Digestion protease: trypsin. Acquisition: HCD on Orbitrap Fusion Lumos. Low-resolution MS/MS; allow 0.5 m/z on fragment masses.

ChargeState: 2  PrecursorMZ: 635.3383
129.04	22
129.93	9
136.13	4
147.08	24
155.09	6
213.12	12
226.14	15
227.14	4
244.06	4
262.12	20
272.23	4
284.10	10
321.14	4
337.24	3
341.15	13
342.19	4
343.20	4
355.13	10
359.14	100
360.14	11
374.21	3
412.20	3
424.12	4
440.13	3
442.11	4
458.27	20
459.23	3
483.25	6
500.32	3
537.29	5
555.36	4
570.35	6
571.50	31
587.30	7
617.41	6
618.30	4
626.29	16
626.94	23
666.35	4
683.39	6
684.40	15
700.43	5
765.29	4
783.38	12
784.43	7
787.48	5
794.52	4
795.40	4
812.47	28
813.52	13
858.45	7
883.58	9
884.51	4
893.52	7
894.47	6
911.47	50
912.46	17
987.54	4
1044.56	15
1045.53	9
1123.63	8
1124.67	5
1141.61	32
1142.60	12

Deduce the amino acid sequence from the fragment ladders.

Converting the precursor at m/z 635.3383 (2+) to neutral mass gives 1268.662 Da.

The y-ion series, read from the C-terminus, with a start of 19.018 (water plus a proton):
y1 147.08: +128.06 = K/Q
y2 262.12: +115.04 = D
y3 359.14: +97.02 = P
y4 458.27: +99.13 = V
y5 587.30: +129.03 = E
y6 700.43: +113.13 = L/I
y7 787.48: +87.05 = S
y8 858.45: +70.97 = A
y9 987.54: +129.09 = E
y10 1044.56: +57.02 = G
y11 1141.61: +97.05 = P
What is left from the last y ion to MH+: 128.06 = K/Q

b ladder, read from the N-terminal end, beginning with a proton (1.007):
b2 226.14: +225.13 = maybe K/Q + P; order not shown
b(n) 412.20: +186.06 = maybe W, or A + D, or E + G, or S + V; order not shown
b(n) 483.25: +71.05 = A
b(n) 812.47: +329.22 = a gap that this step does not resolve
b(n) 911.47: +99.00 = V
b(n) 1123.63: +212.16 = maybe D + P, or L/I + V; order not shown
How far from the last b ion to MH+ minus water? 128.03 = K/Q

The peptide that matches is KPGEASIEVPDK, with a calculated mass of 1268.661 Da. The masses do not tell L from I or K from Q, so that choice is not read from the ladders.

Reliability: secure
Annotated peaks:
* 129.04 = y1-H2O
* 147.08 = y1
* 226.14 = b2
* 244.06 = y2-H2O
* 262.12 = y2
* 341.15 = y3-H2O
* 359.14 = y3
* 360.14 = y3 iso1
* 412.20 = b4
* 458.27 = y4
* 459.23 = y4 iso1
* 483.25 = b5
* 571.50 = y11²⁺
* 587.30 = y5
* 626.29 = p-H2O²⁺
* 666.35 = b7-NH3
* 700.43 = y6
* 787.48 = y7
* 794.52 = b8-H2O
* 795.40 = b8-NH3
* 812.47 = b8
* 813.52 = b8 iso1
* 858.45 = y8
* 893.52 = b9-H2O
* 911.47 = b9
* 912.46 = b9 iso1
* 987.54 = y9
* 1044.56 = y10
* 1045.53 = y10 iso1
* 1123.63 = b11
* 1124.67 = b11 iso1
* 1141.61 = y11
* 1142.60 = y11 iso1